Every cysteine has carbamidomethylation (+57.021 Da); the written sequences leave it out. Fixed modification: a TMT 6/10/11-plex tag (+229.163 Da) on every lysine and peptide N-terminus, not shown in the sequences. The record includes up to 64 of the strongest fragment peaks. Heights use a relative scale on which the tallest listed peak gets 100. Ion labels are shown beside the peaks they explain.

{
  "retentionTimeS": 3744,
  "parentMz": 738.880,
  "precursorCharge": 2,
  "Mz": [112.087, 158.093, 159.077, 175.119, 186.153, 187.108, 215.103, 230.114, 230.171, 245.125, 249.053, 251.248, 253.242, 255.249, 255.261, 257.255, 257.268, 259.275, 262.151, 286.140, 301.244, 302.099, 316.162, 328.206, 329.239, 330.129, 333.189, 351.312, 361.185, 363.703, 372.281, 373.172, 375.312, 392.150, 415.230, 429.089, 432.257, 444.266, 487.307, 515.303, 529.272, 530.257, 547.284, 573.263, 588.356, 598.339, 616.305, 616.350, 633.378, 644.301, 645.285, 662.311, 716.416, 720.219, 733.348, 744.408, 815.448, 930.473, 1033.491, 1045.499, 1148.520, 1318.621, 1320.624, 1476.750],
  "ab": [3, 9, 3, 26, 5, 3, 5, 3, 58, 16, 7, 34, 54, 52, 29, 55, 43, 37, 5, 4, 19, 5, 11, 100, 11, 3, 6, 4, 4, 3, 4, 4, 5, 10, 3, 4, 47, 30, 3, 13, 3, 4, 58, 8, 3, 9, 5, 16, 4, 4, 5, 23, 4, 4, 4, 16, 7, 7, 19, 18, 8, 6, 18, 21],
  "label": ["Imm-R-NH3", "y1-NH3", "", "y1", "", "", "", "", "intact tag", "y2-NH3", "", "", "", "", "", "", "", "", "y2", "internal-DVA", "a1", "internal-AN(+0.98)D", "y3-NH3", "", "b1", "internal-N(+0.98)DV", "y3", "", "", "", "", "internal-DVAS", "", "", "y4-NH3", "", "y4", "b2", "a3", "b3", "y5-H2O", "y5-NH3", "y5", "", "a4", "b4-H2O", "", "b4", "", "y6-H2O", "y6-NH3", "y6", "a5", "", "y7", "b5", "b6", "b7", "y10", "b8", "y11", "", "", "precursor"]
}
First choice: VDATQAN(+0.98)DVASR
Chance of being right: 99%
PTMs: deamidation on N7
Chemical formula: C57[13C]4H102N17[15N]O24
Share of listed intensity explained: 50%
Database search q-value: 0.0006
From protein: Protein disulfide-isomerase A4 (A0A3Q2CL01)
Protein positions: 112-123
Taxon: Cyprinodon variegatus

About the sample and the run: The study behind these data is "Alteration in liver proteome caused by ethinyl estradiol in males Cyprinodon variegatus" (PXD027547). Derived from Cyprinodon variegatus. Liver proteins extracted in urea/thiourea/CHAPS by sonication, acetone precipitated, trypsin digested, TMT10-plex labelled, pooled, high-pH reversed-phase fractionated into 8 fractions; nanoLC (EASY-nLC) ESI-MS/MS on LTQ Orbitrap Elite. Conditions of this sample: run type: fraction series; material: liver; sex: male; TMT mix: 5 ethinyl estradiol 100 ng/L pools and 5 solvent control (DMSO) pools; time: 7 days exposure. Digestion enzyme: trypsin. Measured on LTQ Orbitrap Elite.